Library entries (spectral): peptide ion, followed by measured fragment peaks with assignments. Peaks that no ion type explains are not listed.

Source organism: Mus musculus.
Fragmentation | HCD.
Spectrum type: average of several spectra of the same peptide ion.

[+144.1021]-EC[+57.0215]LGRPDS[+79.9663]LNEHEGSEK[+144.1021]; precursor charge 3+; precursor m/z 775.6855
> (110.07,3%) "imm. H"
> (145.11,2%) "cleaved tag"
> (274.15,2%) "b(1)"
> (291.21,4%) "y(1)"
> (380.70,1%) "b(5)^2"
> (415.71,4%) "y(6)^2"
> (434.18,1%) "b(2)"
> (486.74,8%) "b(7)^2"
> (507.29,2%) "y(3)"
> (521.25,2%) "b(8)-98^2"
> (564.31,11%) "y(4)"
> (577.79,1%) "b(9)-98^2"
> (628.30,2%) "y(10)-98^2"
> (628.80,2%) "y(10)-98^2 iso1"
> (675.34,2%) "y(5)-18"
> (693.35,6%) "y(5)"
> (699.33,3%) "b(11)-98^2"
> (734.35,2%) "y(12)-98^2"
> (743.02,100%) "prec-98^3"
> (760.38,2%) "b(5)"
> (767.86,3%) "b(12)-98^2"
> (769.68,2%) "prec-18^3"
> (830.41,5%) "y(6)"
> (832.39,2%) "b(13)-98^2"
> (832.89,3%) "b(13)-98^2 iso1"
> (840.91,2%) "y(14)-98^2"
> (972.47,1%) "b(7)"
> (977.47,4%) "y(16)-98^2"
> (1041.49,2%) "b(8)-98"
Posterior probability: 99%

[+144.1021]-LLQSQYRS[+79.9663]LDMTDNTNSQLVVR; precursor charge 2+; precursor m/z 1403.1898
> (145.11,1%) "cleaved tag"
> (175.12,13%) "y(1)"
> (258.19,3%) "b(1)"
> (274.19,3%) "y(2)"
> (499.34,3%) "b(3)"
> (696.41,1%) "b(5)-18"
> (701.43,3%) "y(6)"
> (714.43,2%) "b(5)"
> (815.47,1%) "y(7)"
> (877.49,1%) "b(6)"
> (916.53,2%) "y(8)"
> (1012.56,1%) "y(9)-18"
> (1013.54,3%) "y(9)-17"
> (1030.57,27%) "y(9)"
> (1033.58,4%) "b(7)"
> (1102.63,5%) "b(8)-98"
> (1111.52,1%) "b(18)-98^2"
> (1112.02,3%) "b(18)-98^2 iso1"
> (1145.57,3%) "y(10)"
> (1215.68,1%) "b(9)-98"
> (1246.63,1%) "y(11)"
> (1313.70,1%) "b(9)"
> (1330.72,11%) "b(10)-98"
> (1354.19,100%) "prec-98^2"
> (1359.65,3%) "y(12)-18"
> (1377.68,16%) "y(12)"
> (1394.68,4%) "prec-17^2"
> (1428.68,3%) "b(10)"
> (1492.68,4%) "y(13)"
> (1605.79,3%) "y(14)"
> (1674.78,3%) "y(15)-98"
> (1677.84,8%) "b(13)-98"
Posterior probability: 99%

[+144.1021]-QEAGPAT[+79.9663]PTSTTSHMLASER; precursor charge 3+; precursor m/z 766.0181
> (110.07,22%) "imm. H"
> (145.11,9%) "cleaved tag"
> (171.11,9%) "PT-28 internal"
> (175.12,31%) "y(1)"
> (199.11,10%) "PT internal"
> (273.17,24%) "b(1)"
> (391.20,24%) "y(3)"
> (402.21,26%) "b(2)"
> (422.21,24%) "y(7)^2"
> (462.23,29%) "y(4)"
> (473.25,39%) "b(3)"
> (516.25,20%) "y(9)^2"
> (530.27,70%) "b(4)"
> (531.26,9%) "b(4) iso1"
> (575.32,40%) "y(5)"
> (576.31,14%) "y(5) iso1"
> (610.28,17%) "y(11)^2"
> (698.36,40%) "b(6)"
> (700.34,9%) "y(13)-18^2"
> (706.36,52%) "y(6)"
> (709.34,55%) "y(13)^2"
> (733.36,92%) "prec-98^3"
> (746.86,11%) "b(14)-98^2"
> (750.86,20%) "y(14)-98^2"
> (751.36,23%) "y(14)-98^2 iso1"
> (781.40,100%) "b(7)-98"
> (843.41,47%) "y(7)"
> (930.45,50%) "y(8)"
> (1031.50,40%) "y(9)"
> (1132.54,30%) "y(10)"
> (1219.57,43%) "y(11)"
> (1320.63,19%) "y(12)"
> (1417.67,22%) "y(13)"
Posterior probability: 99%